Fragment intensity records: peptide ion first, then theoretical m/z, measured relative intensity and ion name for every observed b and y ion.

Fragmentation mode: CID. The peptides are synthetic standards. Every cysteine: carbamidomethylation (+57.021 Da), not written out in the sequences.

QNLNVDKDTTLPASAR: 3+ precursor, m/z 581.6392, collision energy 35
• 243.109 = 10 <b2+>
• 251.143 = 150 <y5++>
• 307.685 = 30 <y6++>
• 333.188 = 30 <y3+>
• 356.193 = 10 <b3+>
• 404.225 = 50 <y4+>
• 501.278 = 999 <y5+>
• 514.754 = 30 <b9++>
• 530.293 = 40 <y10++>
• 565.278 = 60 <b10++>
• 569.304 = 250 <b5+>
• 614.362 = 140 <y6+>
• 621.820 = 130 <b11++>
• 637.341 = 20 <y12++>
• 684.331 = 30 <b6+>
• 694.362 = 60 <y13++>
• 715.410 = 50 <y7+>
• 750.904 = 50 <y14++>
• 807.926 = 20 <y15++>
• 816.457 = 20 <y8+>
• 931.484 = 10 <y9+>
• 1129.548 = 10 <b10+>
• 1242.632 = 30 <b11+>

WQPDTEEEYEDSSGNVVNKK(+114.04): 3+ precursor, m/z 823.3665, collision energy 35
• 315.145 = 130 <b2+>
• 503.294 = 20 <y3+>
• 602.362 = 40 <y4+>
• 701.430 = 10 <y5+>
• 856.392 = 10 <y14++>
• 971.437 = 20 <y16++>
• 1028.951 = 10 <y17++>
• 1046.559 = 10 <y9+>
• 1077.477 = 999 <y18++>
• 1161.586 = 10 <y10+>

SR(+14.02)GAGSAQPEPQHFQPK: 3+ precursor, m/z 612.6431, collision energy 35
• 244.166 = 80 <y2+>
• 301.156 = 50 <b7++>
• 315.178 = 10 <b3+>
• 328.679 = 40 <y5++>
• 365.186 = 70 <b8++>
• 372.224 = 20 <y3+>
• 386.215 = 60 <b4+>
• 392.709 = 10 <y6++>
• 413.712 = 70 <b9++>
• 441.235 = 440 <y7++>
• 443.236 = 60 <b5+>
• 478.233 = 90 <b10++>
• 505.756 = 20 <y8++>
• 519.293 = 80 <y4+>
• 526.760 = 20 <b11++>
• 530.268 = 90 <b6+>
• 554.283 = 839 <y9++>
• 590.789 = 100 <b12++>
• 601.305 = 669 <b7+>
• 618.312 = 10 <y10++>
• 653.831 = 20 <y11++>
• 656.352 = 110 <y5+>
• 659.318 = 70 <b13++>
• 697.347 = 10 <y12++>
• 729.364 = 999 <b8+>
• 732.853 = 110 <b14++>
• 761.376 = 20 <y14++>
• 784.410 = 30 <y6+>
• 789.887 = 20 <y15++>
• 796.882 = 599 <b15++>
• 845.408 = 20 <b16++>
• 881.463 = 839 <y7+>
• 955.459 = 230 <b10+>
• 1010.505 = 40 <y8+>
• 1107.558 = 360 <y9+>
• 1180.571 = 10 <b12+>

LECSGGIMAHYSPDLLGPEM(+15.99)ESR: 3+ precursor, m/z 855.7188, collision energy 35
• 382.666 = 80 <y6++>
• 403.165 = 40 <b3+>
• 411.177 = 60 <y7++>
• 467.719 = 60 <y8++>
• 490.197 = 10 <b4+>
• 524.261 = 10 <y9++>
• 528.734 = 20 <b10++>
• 538.229 = 30 <y4+>
• 547.218 = 10 <b5+>
• 581.774 = 20 <y10++>
• 604.240 = 30 <b6+>
• 610.265 = 20 <b11++>
• 630.300 = 190 <y11++>
• 653.781 = 50 <b12++>
• 667.272 = 40 <y5+>
• 673.816 = 30 <y12++>
• 702.308 = 20 <b13++>
• 717.324 = 40 <b7+>
• 755.348 = 30 <y13++>
• 759.821 = 140 <b14++>
• 764.324 = 370 <y6+>
• 816.363 = 310 <b15++>
• 821.346 = 999 <y7+>
• 823.878 = 220 <y14++>
• 859.396 = 10 <y15++>
• 872.905 = 110 <b16++>
• 901.416 = 240 <b17++>
• 919.401 = 40 <b9+>
• 924.916 = 210 <y16++>
• 934.430 = 180 <y8+>
• 949.942 = 20 <b18++>
• 981.458 = 50 <y17++>
• 1009.969 = 50 <y18++>
• 1014.464 = 20 <b19++>
• 1038.480 = 190 <y19++>
• 1047.514 = 100 <y9+>
• 1056.460 = 40 <b10+>
• 1081.996 = 280 <y20++>
• 1087.981 = 40 <b20++>
• 1152.503 = 50 <b21++>
• 1162.541 = 589 <y10+>
• 1196.019 = 30 <b22++>
• 1219.523 = 40 <b11+>
• 1226.532 = 40 <y22++>
• 1259.594 = 80 <y11+>
• 1306.555 = 90 <b12+>
• 1346.626 = 20 <y12+>
• 1631.719 = 10 <b15+>
• 1744.803 = 20 <b16+>
• 1801.825 = 30 <b17+>

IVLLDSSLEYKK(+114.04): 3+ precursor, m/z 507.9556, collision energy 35
• 213.160 = 150 <b2+>
• 261.156 = 20 <y1+>
• 326.244 = 30 <b3+>
• 389.251 = 20 <y2+>
• 397.724 = 20 <y5++>
• 439.328 = 10 <b4+>
• 484.756 = 30 <y7++>
• 542.269 = 60 <y8++>
• 552.314 = 70 <y3+>
• 554.355 = 20 <b5+>
• 598.812 = 100 <y9++>
• 655.354 = 999 <y10++>
• 681.357 = 80 <y4+>
• 704.888 = 90 <y11++>
• 728.419 = 20 <b7+>
• 794.441 = 10 <y5+>

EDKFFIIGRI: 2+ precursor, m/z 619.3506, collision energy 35
• 245.077 = 20 <b2+>
• 286.200 = 20 <y5++>
• 288.203 = 90 <y2+>
• 345.224 = 260 <y3+>
• 359.734 = 10 <y6++>
• 373.172 = 40 <b3+>
• 433.268 = 30 <y7++>
• 458.309 = 360 <y4+>
• 475.753 = 40 <b8++>
• 497.316 = 380 <y8++>
• 520.240 = 170 <b4+>
• 553.803 = 999 <b9++>
• 554.829 = 400 <y9++>
• 571.393 = 410 <y5+>
• 667.309 = 80 <b5+>
• 718.461 = 519 <y6+>
• 780.393 = 50 <b6+>
• 865.529 = 370 <y7+>
• 893.477 = 70 <b7+>
• 950.498 = 20 <b8+>
• 993.624 = 40 <y8+>
• 1106.599 = 40 <b9+>

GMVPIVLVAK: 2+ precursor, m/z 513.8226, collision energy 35
• 189.069 = 140 <b2+>
• 288.138 = 280 <b3+>
• 317.218 = 10 <y3+>
• 370.257 = 340 <y7++>
• 419.792 = 250 <y8++>
• 430.302 = 10 <y4+>
• 485.312 = 20 <y9++>
• 498.274 = 10 <b5+>
• 597.343 = 10 <b6+>
• 710.427 = 10 <b7+>
• 739.508 = 999 <y7+>
• 809.495 = 10 <b8+>
• 838.576 = 90 <y8+>

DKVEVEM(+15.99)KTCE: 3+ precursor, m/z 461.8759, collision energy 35
• 148.060 = 120 <y1+>
• 244.129 = 70 <b2+>
• 286.158 = 50 <b5++>
• 308.091 = 70 <y2+>
• 342.638 = 160 <y5++>
• 343.198 = 110 <b3+>
• 350.679 = 220 <b6++>
• 407.159 = 310 <y6++>
• 409.139 = 80 <y3+>
• 424.197 = 250 <b7++>
• 472.240 = 210 <b4+>
• 488.244 = 40 <b8++>
• 521.215 = 60 <y8++>
• 537.234 = 200 <y4+>
• 538.768 = 180 <b9++>
• 570.749 = 140 <y9++>
• 571.309 = 519 <b5+>
• 618.784 = 999 <b10++>
• 634.797 = 20 <y10++>
• 684.269 = 410 <y5+>
• 700.351 = 90 <b6+>
• 813.312 = 50 <y6+>
• 847.387 = 20 <b7+>

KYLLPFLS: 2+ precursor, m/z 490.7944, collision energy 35
• 219.134 = 50 <y2+>
• 366.202 = 10 <y3+>
• 381.731 = 40 <b6++>
• 405.250 = 110 <b3+>
• 438.273 = 999 <b7++>
• 463.255 = 799 <y4+>
• 518.334 = 639 <b4+>
• 576.339 = 110 <y5+>
• 615.386 = 30 <b5+>
• 762.455 = 360 <b6+>
• 875.539 = 430 <b7+>

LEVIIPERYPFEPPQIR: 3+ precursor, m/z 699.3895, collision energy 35
• 243.134 = 50 <b2+>
• 342.202 = 60 <b3+>
• 455.286 = 110 <b4+>
• 492.269 = 20 <y8++>
• 568.370 = 140 <b5+>
• 610.367 = 30 <y5+>
• 743.901 = 20 <b12++>
• 764.899 = 999 <y12++>
• 821.441 = 300 <y13++>
• 877.983 = 230 <y14++>
• 927.517 = 230 <y15++>

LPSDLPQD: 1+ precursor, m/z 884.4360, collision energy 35
• 359.156 = 829 <y3+>
• 413.203 = 320 <b4+>
• 472.240 = 110 <y4+>
• 526.287 = 999 <b5+>
• 623.340 = 60 <b6+>
• 751.398 = 250 <b7+>
• 771.352 = 160 <y7+>

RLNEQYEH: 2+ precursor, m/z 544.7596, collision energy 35
• 156.077 = 70 <y1+>
• 285.119 = 40 <y2+>
• 384.235 = 20 <b3+>
• 402.704 = 10 <b6++>
• 448.183 = 60 <y3+>
• 513.278 = 140 <b4+>
• 576.241 = 30 <y4+>
• 641.337 = 170 <b5+>
• 804.400 = 230 <b6+>
• 819.327 = 10 <y6+>
• 932.411 = 30 <y7+>
• 933.442 = 999 <b7+>

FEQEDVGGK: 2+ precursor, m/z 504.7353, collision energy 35
• 204.134 = 20 <y2+>
• 261.156 = 100 <y3+>
• 277.118 = 400 <b2+>
• 360.224 = 150 <y4+>
• 366.680 = 90 <y7++>
• 405.177 = 80 <b3+>
• 431.201 = 30 <y8++>
• 475.251 = 80 <y5+>
• 534.219 = 30 <b4+>
• 604.294 = 230 <y6+>
• 649.246 = 90 <b5+>
• 732.352 = 999 <y7+>
• 748.315 = 40 <b6+>
• 805.336 = 10 <b7+>
• 861.395 = 50 <y8+>
• 862.358 = 40 <b8+>

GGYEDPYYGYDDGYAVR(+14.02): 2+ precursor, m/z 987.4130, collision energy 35
• 288.203 = 10 <y2+>
• 359.240 = 40 <y3+>
• 407.156 = 20 <b4+>
• 522.303 = 150 <y4+>
• 579.325 = 140 <y5+>
• 596.767 = 20 <y10++>
• 619.236 = 30 <b6+>
• 678.299 = 30 <y11++>
• 694.352 = 110 <y6+>
• 782.299 = 250 <b7+>
• 784.339 = 140 <y13++>
• 809.379 = 260 <y7+>
• 848.860 = 30 <y14++>
• 930.392 = 80 <y15++>
• 945.362 = 679 <b8+>
• 958.902 = 120 <y16++>
• 972.442 = 190 <y8+>
• 1002.384 = 90 <b9+>
• 1029.464 = 999 <y9+>
• 1165.447 = 170 <b10+>
• 1192.527 = 500 <y10+>
• 1280.474 = 80 <b11+>
• 1355.590 = 90 <y11+>
• 1395.501 = 60 <b12+>
• 1452.523 = 849 <b13+>
• 1567.670 = 210 <y13+>
• 1615.586 = 50 <b14+>
• 1686.623 = 20 <b15+>
• 1696.713 = 10 <y14+>
• 1785.692 = 70 <b16+>